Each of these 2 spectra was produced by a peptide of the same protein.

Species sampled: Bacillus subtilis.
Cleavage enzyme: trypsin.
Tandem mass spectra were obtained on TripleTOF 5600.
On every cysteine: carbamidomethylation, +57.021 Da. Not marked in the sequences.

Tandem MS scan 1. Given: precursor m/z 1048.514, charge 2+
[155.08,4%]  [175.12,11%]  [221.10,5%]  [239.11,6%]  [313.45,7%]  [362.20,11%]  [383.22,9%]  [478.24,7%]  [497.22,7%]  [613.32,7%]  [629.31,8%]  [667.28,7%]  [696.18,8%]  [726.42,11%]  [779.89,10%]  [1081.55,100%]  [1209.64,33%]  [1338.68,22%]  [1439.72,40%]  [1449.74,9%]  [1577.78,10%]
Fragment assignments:
| m/z | ion |
|---|---|
| 175.12 | y1 |
| 221.10 | internal HT-H2O |
| 239.11 | internal HT |
| 383.22 | y3 |
| 497.22 | y4-NH3 |
| 613.32 | y5 |
| 726.42 | y6 |
| 779.89 | y13-H2O²⁺ |
| 1081.55 | y9 |
| 1209.64 | y10 |
| 1338.68 | y11 |
| 1439.72 | y12 |
Peptide matches:
#1 LDYQHTEKPEELVMHAR - 99%

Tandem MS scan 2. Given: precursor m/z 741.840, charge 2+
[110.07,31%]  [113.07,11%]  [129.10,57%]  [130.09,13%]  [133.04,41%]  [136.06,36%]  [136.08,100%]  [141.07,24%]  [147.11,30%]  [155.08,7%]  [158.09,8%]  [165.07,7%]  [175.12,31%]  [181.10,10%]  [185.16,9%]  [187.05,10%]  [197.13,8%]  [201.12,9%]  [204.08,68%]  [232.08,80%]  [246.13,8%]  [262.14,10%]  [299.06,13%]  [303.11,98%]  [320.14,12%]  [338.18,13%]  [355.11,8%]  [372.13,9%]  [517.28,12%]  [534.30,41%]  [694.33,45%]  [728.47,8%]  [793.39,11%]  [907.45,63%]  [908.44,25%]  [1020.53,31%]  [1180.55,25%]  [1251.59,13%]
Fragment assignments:
| m/z | ion |
|---|---|
| 133.04 | a1 |
| 136.08 | imm Y |
| 158.09 | y1-NH3 |
| 175.12 | y1 |
| 197.13 | internal PV |
| 204.08 | a2 |
| 232.08 | b2 |
| 303.11 | b3 |
| 338.18 | y2 |
| 517.28 | y4-NH3 |
| 534.30 | y4 |
| 694.33 | y5 |
| 793.39 | y6 |
| 907.45 | y7 |
| 1020.53 | y8 |
| 1180.55 | y9 |
| 1251.59 | y10 |
Peptide matches:
#1 CAACINVCPVYR - 99%

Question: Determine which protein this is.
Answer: Lactate utilization protein B (lutB, O07021).

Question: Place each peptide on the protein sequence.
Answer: LDYQHTEKPEELVMHAR (174-190), CAACINVCPVYR (316-327).

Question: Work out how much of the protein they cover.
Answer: Coverage 6% (29/479 residues).